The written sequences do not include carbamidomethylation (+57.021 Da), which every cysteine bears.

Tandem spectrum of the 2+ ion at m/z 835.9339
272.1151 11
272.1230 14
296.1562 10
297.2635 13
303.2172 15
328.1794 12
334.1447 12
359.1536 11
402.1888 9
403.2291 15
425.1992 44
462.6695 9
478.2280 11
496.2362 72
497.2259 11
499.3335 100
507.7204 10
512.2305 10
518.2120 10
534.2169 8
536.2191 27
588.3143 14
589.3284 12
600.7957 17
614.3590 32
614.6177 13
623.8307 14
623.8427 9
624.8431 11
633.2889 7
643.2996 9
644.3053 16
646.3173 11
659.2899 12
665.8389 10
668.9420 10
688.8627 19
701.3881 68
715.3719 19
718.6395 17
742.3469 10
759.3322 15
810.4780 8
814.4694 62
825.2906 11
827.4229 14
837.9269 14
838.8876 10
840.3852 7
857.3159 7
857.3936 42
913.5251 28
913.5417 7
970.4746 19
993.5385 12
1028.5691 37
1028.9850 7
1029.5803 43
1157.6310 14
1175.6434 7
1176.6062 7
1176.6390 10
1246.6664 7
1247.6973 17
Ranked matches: {"[Gln->pyro-Glu]-QIAEAFDVLSDPVKR": 0.99}
Mass error: -8.5 ppm; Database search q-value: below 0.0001; Neutral mass: 1669.853 Da
Interpreted peaks: [(272.1230, "AEA internal"), (296.1562, "b_3"), (303.2172, "y_2"), (425.1992, "b_4"), (478.2280, "b_5-18"), (496.2362, "b_5"), (499.3335, "y_4"), (588.3143, "y_10^2"), (614.3590, "y_5"), (623.8427, "y_11^2"), (643.2996, "b_6"), (701.3881, "y_6"), (715.3719, "y_13-17^2"), (814.4694, "y_7"), (827.4229, "p-17^2"), (840.3852, "b_8-17"), (857.3936, "b_8"), (913.5417, "y_8"), (970.4746, "b_9"), (1028.5691, "y_9"), (1029.5803, "y_9 M+1"), (1157.6310, "y_10-18"), (1175.6434, "y_10"), (1176.6390, "y_10 M+1"), (1246.6664, "y_11")]

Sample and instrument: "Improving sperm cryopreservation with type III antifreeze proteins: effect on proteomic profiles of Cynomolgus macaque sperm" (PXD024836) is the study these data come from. Protein digestion was performed with trypsin. Data were collected on timsTOF Pro.